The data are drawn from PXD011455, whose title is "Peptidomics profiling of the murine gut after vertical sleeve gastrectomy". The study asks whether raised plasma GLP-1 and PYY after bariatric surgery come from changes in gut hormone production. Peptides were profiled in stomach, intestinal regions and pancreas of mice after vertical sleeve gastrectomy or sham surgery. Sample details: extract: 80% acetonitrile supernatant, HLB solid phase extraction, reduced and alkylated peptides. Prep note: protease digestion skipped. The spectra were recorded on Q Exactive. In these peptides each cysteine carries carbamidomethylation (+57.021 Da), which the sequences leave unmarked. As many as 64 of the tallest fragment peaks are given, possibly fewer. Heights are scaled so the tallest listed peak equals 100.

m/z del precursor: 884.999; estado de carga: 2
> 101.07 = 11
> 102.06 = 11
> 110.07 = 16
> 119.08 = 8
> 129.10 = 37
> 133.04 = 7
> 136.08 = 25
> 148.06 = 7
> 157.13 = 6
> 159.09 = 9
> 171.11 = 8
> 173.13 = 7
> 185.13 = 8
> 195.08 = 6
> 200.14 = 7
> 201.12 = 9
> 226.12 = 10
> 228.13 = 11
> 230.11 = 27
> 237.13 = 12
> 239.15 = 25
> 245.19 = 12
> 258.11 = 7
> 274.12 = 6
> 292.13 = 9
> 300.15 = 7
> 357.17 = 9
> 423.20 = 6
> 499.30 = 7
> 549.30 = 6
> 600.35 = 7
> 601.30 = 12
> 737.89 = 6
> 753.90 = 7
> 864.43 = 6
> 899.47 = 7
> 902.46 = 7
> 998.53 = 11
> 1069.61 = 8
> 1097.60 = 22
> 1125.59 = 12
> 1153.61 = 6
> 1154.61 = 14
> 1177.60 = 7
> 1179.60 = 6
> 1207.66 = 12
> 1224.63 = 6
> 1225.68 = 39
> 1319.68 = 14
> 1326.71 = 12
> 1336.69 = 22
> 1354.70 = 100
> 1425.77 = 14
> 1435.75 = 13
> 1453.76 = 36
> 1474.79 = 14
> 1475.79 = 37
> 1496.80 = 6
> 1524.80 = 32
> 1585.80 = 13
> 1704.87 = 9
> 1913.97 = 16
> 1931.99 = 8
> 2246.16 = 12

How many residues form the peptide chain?
Peptide length = 17 residues.

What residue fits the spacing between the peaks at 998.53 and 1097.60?
With a residue mass of 99.07, valine (V) matches the gap of 99.07.

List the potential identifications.
1) TQATQNVRVVGAEVALL: 0.99

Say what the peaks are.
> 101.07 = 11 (?)
> 102.06 = 11 (imm E)
> 110.07 = 16 (?)
> 119.08 = 8 (?)
> 129.10 = 37 (?)
> 133.04 = 7 (?)
> 136.08 = 25 (?)
> 148.06 = 7 (?)
> 157.13 = 6 (int. AL-CO)
> 159.09 = 9 (?)
> 171.11 = 8 (int. VA)
> 173.13 = 7 (?)
> 185.13 = 8 (int. AL)
> 195.08 = 6 (?)
> 200.14 = 7 (?)
> 201.12 = 9 (?)
> 226.12 = 10 (?)
> 228.13 = 11 (int. VGA)
> 230.11 = 27 (b2)
> 237.13 = 12 (?)
> 239.15 = 25 (?)
> 245.19 = 12 (y2)
> 258.11 = 7 (int. GAE)
> 274.12 = 6 (?)
> 292.13 = 9 (?)
> 300.15 = 7 (int. AEV)
> 357.17 = 9 (int. VGAE)
> 423.20 = 6 (?)
> 499.30 = 7 (?)
> 549.30 = 6 (b10++)
> 600.35 = 7 (?)
> 601.30 = 12 (?)
> 737.89 = 6 (?)
> 753.90 = 7 (b15-H2O++)
> 864.43 = 6 (?)
> 899.47 = 7 (b8)
> 902.46 = 7 (?)
> 998.53 = 11 (b9)
> 1069.61 = 8 (a10)
> 1097.60 = 22 (b10)
> 1125.59 = 12 (?)
> 1153.61 = 6 (?)
> 1154.61 = 14 (b11)
> 1177.60 = 7 (?)
> 1179.60 = 6 (?)
> 1207.66 = 12 (b12-H2O)
> 1224.63 = 6 (?)
> 1225.68 = 39 (b12)
> 1319.68 = 14 (?)
> 1326.71 = 12 (a13)
> 1336.69 = 22 (b13-H2O)
> 1354.70 = 100 (b13)
> 1425.77 = 14 (a14)
> 1435.75 = 13 (b14-H2O)
> 1453.76 = 36 (b14)
> 1474.79 = 14 (?)
> 1475.79 = 37 (?)
> 1496.80 = 6 (?)
> 1524.80 = 32 (b15)
> 1585.80 = 13 (?)
> 1704.87 = 9 (?)
> 1913.97 = 16 (?)
> 1931.99 = 8 (?)
> 2246.16 = 12 (?)

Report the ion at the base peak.
The ion at m/z 1354.70 is b13, corresponding to the first 13 residues (TQATQNVRVVGAE), charge 1+.

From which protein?
Pancreatic triacylglycerol lipase (Pnlip, Q6P8U6), residues 132 to 148; the same sequence is also encoded elsewhere (other genes: 1).

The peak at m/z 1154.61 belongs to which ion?
The ion at m/z 1154.61 is b11, corresponding to the first 11 residues (TQATQNVRVVG), charge 1+.

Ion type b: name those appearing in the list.
b2, b8, b9, b10, b11, b12, b13, b14 and b15.